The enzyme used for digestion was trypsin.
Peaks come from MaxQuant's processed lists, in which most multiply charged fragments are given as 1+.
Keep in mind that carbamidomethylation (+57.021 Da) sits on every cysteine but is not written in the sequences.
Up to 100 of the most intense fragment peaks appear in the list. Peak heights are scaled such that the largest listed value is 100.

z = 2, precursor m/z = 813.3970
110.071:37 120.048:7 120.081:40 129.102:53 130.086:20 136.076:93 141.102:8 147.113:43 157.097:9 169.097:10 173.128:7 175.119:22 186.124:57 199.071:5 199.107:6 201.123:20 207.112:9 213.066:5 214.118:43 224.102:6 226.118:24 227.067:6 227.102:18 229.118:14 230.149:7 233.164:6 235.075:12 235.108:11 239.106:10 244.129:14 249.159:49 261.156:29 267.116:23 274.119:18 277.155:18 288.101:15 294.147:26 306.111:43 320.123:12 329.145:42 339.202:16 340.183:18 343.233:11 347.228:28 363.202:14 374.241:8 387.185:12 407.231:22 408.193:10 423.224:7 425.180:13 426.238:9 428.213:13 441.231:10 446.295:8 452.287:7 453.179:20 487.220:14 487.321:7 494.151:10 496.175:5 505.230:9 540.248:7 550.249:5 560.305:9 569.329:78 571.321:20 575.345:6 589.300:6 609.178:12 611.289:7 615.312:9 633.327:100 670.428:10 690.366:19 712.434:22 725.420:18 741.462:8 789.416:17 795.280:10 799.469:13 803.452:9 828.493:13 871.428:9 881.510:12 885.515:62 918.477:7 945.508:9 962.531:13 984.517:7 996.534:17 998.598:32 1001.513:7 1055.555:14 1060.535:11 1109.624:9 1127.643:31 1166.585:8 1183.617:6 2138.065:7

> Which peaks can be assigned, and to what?
147.113 y(1); 294.147 y(2); 407.231 y(3); 633.327 y(5); 789.416 y(7); 945.508 y(9); 1060.535 y(10); 306.111 b(3); 453.179 b(4); 129.102 y(1)-H2O; 130.086 y(1)-NH3; 230.149 y(2)-CH4SO; 343.233 y(3)-CH4SO; 569.329 y(5)-CH4SO; 615.312 y(5)-H2O; 725.420 y(7)-CH4SO; 881.510 y(9)-CH4SO; 996.534 y(10)-CH4SO; 1109.624 y(11)-CH4SO; 288.101 b(3)-H2O; 214.118 GVG internal; 329.145 DGVG internal; 340.183 PEL internal; 408.193 M[Oxidation]FI internal; 487.220 PELM[Oxidation] internal; 120.081 imm. F

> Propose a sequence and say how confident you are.
ASM[Oxidation]FIDGVGVPELM[Oxidation]K (99%)

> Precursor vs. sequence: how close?
Since the calculated m/z is 813.3993, the error works out to -2.8 ppm.

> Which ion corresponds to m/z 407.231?
You are looking at y(3) at m/z 407.231, which corresponds to the last 3 residues (LMK), charge 1+.

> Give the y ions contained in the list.
y1, y2, y3, y5, y7, y9 and y10.